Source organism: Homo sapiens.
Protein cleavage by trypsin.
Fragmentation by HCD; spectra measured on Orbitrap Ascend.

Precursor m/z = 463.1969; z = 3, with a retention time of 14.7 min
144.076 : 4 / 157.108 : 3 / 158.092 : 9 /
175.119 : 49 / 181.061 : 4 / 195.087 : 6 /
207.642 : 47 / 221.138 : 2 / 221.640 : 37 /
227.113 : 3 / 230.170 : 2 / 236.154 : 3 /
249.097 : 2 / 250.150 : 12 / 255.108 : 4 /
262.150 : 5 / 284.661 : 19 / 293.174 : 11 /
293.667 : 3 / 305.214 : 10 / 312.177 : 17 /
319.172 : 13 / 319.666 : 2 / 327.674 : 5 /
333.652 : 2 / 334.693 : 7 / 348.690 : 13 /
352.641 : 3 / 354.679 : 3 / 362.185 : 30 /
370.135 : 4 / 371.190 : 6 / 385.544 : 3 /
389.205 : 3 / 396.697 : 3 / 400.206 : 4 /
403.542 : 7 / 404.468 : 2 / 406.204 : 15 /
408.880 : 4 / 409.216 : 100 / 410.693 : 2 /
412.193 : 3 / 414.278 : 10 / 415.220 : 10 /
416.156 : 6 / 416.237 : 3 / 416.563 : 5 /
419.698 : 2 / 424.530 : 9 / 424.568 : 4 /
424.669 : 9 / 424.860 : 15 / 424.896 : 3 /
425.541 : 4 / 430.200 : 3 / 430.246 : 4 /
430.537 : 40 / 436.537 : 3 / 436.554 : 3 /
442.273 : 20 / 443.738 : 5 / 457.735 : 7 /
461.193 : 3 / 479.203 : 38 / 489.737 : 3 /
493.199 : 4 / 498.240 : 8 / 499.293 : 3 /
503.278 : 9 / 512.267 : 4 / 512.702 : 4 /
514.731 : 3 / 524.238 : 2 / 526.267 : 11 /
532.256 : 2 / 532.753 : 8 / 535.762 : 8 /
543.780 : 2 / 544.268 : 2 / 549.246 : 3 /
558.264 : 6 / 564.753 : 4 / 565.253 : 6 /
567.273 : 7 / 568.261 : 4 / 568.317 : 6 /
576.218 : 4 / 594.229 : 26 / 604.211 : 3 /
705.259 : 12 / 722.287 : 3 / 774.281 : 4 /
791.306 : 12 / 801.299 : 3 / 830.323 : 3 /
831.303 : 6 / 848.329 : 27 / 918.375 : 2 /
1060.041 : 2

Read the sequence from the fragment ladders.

Taking the precursor at m/z 463.1969 with its charge of 3+, we get a neutral mass of 1386.569 Da.

Reading the y ions from the C-terminus, with water plus a proton (19.018) as the start:
y1 175.119: +156.101 = R
y2 262.150: +87.031 = S
y3 319.172: +57.022 = G
y4 479.203: +160.031 = C(+57.02)
y5 594.229: +115.026 = D
y6 722.287: +128.058 = Q
What is left from the last y ion to MH+: 665.29 = an unread stretch

b series | from N-terminus | start H+ (1.007):
b1 442.273: +441.266 = H with the terminal +304.21
b2 499.293: +57.020 = G

Joining the ladders at b 499.293 and y 722.287: 167.00 = S(+79.97)

The matched peptide is [TMTpro]-HGS[Phospho]QDC[Carbamidomethyl]GSR, calculated mass 1386.567 Da.

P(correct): 99%
Interpreted peaks: 157.108 = y1-H2O, 158.092 = y1-NH3, 175.119 = y1, 221.640 = b1²⁺, 250.150 = b2²⁺, 262.150 = y2, 284.661 = b3-H3PO4²⁺, 305.214 = whole tag, 319.172 = y3, 333.652 = b3²⁺, 348.690 = b4-H3PO4²⁺, 352.641 = y6-H2O²⁺, 406.204 = b5-H3PO4²⁺, 414.278 = a1, 424.669 = y8-H3PO4²⁺, 430.537 = parent-H3PO4³⁺, 442.273 = b1, 461.193 = y4-H2O, 479.203 = y4, 499.293 = b2, 514.731 = b7-H3PO4²⁺, 568.317 = b3-H3PO4, 576.218 = y5-H2O, 594.229 = y5, 705.259 = y6-NH3, 722.287 = y6, 791.306 = y7-H3PO4, 848.329 = y8-H3PO4